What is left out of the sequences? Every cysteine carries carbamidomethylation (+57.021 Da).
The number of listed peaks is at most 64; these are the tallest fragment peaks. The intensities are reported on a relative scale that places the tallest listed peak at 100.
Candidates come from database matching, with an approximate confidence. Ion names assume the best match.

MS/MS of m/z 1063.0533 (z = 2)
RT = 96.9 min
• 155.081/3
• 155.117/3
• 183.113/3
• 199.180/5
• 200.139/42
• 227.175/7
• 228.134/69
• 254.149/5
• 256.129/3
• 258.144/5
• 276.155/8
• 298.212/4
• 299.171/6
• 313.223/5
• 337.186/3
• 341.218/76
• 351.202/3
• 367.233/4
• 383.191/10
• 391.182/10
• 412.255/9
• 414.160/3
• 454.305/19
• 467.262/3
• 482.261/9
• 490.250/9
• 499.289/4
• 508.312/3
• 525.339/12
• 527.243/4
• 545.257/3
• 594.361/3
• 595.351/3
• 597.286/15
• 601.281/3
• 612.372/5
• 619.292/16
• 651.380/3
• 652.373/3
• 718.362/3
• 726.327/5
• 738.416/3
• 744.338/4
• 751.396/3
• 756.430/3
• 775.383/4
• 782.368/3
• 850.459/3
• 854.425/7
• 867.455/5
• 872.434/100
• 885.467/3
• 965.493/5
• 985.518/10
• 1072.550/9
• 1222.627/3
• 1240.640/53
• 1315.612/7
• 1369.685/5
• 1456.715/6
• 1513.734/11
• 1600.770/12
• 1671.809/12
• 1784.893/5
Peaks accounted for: 276.16 [y2] | 391.18 [y3] | 490.25 [y4] | 619.29 [y5] | 718.36 [y6] | 775.38 [y7] | 872.43 [y8] | 985.52 [y9] | 1072.55 [y10] | 1240.64 [y12] | 1369.69 [y13] | 1456.72 [y14] | 1513.73 [y15] | 1600.77 [y16] | 1671.81 [y17] | 1784.89 [y18] | 228.13 [b2] | 341.22 [b3] | 454.31 [b4] | 525.34 [b5] | 612.37 [b6] | 756.43 [b8] | 885.47 [b9] | 258.14 [y2-H2O] | 601.28 [y5-H2O] | 854.43 [y8-H2O] | 1222.63 [y12-H2O] | 508.31 [b5-NH3] | 594.36 [b6-H2O] | 595.35 [b6-NH3] | 651.38 [b7-H2O] | 738.42 [b8-H2O] | 867.46 [b9-H2O] | 965.49 [b10-NH3] | 200.14 [a2] | 313.22 [a3] | 155.08 [int PG] | 199.18 [int II-CO] | 227.18 [int II] | 254.15 [int PGV] | 256.13 [int PAS] | 298.21 [int IIA] | 367.23 [int LPGV] | 383.19 [int PGVE] | 482.26 [int PGVEV] | 597.29 [int PGVEVD]
Peptide: NIIIASGSEPASLPGVEVDEK, very high, 99%
Formula: C92H153N23O34 | Theoretical neutral mass: 2124.0950 Da | Error: -1.4 ppm | Intensity explained: 90% | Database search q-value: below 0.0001 | Precursor neutral mass: 2124.092 Da

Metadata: Organisms in this study: Alteromonas macleodii and Ruegeria pomeroyi DSS-3. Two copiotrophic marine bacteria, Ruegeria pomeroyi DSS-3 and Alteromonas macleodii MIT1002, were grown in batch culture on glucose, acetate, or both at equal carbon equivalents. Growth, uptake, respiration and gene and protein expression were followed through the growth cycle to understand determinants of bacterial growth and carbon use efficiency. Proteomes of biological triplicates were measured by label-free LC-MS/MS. Conditions of this sample: strain: DSS-3; material: cells; medium: acetate. Digestion was done with trypsin. Data acquired on Orbitrap Fusion.